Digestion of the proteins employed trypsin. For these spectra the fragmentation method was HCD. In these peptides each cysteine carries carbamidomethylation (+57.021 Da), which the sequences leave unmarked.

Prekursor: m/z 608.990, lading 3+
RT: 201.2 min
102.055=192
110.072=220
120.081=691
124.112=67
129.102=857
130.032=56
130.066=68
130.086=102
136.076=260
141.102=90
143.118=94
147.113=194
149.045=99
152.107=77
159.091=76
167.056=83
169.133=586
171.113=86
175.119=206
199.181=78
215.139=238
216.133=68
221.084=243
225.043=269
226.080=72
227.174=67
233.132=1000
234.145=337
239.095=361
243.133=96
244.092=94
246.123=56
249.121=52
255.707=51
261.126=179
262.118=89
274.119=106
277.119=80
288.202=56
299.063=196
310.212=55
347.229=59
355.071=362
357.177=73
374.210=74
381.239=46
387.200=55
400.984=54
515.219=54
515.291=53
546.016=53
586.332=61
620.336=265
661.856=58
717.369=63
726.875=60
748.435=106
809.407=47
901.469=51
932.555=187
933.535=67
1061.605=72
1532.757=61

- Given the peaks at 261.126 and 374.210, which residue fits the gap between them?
  The separation is 113.084, consistent with leucine or isoleucine (L/I) at residue mass 113.084.

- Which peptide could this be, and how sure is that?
  M[Oxidation]IIENFEALKSWLSK 99%

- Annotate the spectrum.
  a2 233.132
y1-18 129.102
imm. F 120.081
y2 234.145
y5 620.336
y1 147.113
imm. E 102.055
y8 932.555
b2 261.126
y6 748.435
y1-17 130.086
imm. W 159.091
b3 374.210
int IEN 357.177
y9 1061.605
y2-18 216.133
y12-18^2 717.369
y3 347.229
y11^2 661.856
b3-64 310.212
int SWL 387.200
y4-18 515.291

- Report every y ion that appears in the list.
  y1, y2, y3, y5, y6, y8, y9 and y11.

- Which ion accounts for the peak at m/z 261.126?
  At m/z 261.126: b2, corresponding to the first 2 residues (MI), charge 1+.

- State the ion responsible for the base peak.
  The peak at m/z 233.132 is the ion a2, which here means the first 2 residues (MI), charge 1+, minus CO.